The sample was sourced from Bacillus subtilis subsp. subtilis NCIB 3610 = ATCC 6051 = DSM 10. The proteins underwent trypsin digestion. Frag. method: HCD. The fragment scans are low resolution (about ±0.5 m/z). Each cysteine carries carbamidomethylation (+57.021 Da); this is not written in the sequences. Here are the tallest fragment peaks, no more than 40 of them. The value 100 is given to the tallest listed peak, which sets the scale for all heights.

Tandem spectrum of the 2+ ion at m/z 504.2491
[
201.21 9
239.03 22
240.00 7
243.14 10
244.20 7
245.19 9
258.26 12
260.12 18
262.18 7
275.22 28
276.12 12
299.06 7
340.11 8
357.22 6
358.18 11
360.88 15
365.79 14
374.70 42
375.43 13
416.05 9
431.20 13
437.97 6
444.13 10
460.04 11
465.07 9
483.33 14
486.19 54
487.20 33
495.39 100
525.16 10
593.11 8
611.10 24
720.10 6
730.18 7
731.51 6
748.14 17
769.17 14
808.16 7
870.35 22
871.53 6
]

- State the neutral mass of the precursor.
  The m/z less the proton mass (1.00728), all multiplied by 2, is 1006.484 Da.

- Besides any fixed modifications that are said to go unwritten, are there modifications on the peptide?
  Nope.

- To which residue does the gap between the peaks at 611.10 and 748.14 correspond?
  Peak-to-peak difference 137.04; matches histidine (H), residue mass 137.06.

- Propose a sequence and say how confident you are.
  1) HTEDQHIK (high, 99%)

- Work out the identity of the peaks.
  260.12 y2, 525.16 y4, 769.17 y6, 870.35 y7, 239.03 b2, 611.10 b5, 748.14 b6, 374.70 b6++, 431.20 b7++, 243.14 y2-NH3, 465.07 b4-H2O, 593.11 b5-H2O, 730.18 b6-H2O, 340.11 a3, 495.39 parent-H2O++, 871.53 y7 iso1

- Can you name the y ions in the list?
  y2, y4, y6 and y7.